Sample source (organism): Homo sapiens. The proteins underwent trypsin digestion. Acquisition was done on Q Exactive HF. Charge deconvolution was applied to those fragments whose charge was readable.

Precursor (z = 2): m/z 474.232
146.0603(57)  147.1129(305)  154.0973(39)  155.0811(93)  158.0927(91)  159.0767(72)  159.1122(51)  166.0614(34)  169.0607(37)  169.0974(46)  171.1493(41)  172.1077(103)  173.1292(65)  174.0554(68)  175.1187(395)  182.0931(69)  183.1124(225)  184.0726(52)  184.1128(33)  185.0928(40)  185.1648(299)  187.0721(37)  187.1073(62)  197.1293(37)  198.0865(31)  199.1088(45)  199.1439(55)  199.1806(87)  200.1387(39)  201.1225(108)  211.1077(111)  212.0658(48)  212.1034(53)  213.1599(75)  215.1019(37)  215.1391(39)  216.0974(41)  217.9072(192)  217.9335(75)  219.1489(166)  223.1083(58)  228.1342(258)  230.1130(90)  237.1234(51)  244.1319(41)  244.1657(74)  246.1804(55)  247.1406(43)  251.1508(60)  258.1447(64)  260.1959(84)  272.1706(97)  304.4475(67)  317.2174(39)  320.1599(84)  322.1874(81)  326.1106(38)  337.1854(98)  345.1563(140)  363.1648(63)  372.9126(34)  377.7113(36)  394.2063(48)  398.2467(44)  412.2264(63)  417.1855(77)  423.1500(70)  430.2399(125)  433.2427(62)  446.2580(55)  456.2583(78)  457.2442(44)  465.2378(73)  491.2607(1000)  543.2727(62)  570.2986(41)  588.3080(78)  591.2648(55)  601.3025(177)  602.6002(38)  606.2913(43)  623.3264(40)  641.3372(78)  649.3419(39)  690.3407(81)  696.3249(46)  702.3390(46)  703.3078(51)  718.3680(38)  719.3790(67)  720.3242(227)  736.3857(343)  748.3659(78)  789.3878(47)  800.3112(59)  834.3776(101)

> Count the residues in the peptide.
It has 8 residues.

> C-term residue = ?
K (lysine).

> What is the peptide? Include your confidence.
LNNDPGW[+3.9949]K (very likely)

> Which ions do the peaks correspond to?
y1 147.1129
a2 200.1387
b2-17 211.1077
b2 228.1342
y2-17 320.1599
y2 337.1854
internal PGW[+3.9949] 345.1563
y3 394.2063
y4 491.2607
y5 606.2913
y6-17 703.3078
y6 720.3242
y7 834.3776

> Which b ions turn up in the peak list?
b2.

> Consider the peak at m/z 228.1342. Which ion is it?
That peak, m/z 228.1342, is b2: the first 2 residues (LN), charge 1+.